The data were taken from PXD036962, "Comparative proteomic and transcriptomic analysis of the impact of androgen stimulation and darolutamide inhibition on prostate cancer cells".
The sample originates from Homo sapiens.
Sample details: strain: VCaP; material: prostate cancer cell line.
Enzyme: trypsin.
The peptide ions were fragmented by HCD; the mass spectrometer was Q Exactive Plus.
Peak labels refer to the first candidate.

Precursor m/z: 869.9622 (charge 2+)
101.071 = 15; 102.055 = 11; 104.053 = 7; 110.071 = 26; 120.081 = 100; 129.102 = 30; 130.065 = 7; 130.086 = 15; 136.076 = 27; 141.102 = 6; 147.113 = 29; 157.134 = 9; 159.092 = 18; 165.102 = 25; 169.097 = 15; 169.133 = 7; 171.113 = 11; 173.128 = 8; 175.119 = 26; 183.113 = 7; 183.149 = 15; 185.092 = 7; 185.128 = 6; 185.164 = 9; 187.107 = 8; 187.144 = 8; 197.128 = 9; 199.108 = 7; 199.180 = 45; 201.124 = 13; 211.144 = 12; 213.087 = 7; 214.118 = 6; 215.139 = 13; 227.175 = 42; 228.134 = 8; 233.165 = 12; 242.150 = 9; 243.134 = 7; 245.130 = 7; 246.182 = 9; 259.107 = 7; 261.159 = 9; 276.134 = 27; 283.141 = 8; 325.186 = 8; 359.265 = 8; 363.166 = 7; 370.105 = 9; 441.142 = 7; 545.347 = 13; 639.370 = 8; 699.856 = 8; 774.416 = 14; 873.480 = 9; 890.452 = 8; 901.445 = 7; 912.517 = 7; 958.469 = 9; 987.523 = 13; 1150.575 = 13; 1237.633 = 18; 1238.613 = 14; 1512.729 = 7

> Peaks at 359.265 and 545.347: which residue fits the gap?
The gap is 186.082, which matches tryptophan (W), residue mass 186.079.

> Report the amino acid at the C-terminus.
The residue is lysine (K).

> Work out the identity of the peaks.
y1 +K: 147.113
y2 +V: 246.182
y3 +L: 359.265
y4 +W: 545.347
y6 +ND: 774.416
y7 +V: 873.480
y8 +N: 987.523
y9 +Y: 1150.575
y10 +S: 1237.633
y12 +FQ: 1512.729
b2 +LL: 227.175
y1-H2O: 129.102
y1-NH3: 130.086
a2: 199.180
internal-NV: 214.118
internal-LF-CO: 233.165
internal-LF: 261.159
internal-FQ: 276.134
internal-FQS: 363.166
imm Q: 101.071
imm F: 120.081
imm Y: 136.076
imm W: 159.092

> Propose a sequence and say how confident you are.
LLFQSYNVNDWLVK
P(correct): 99%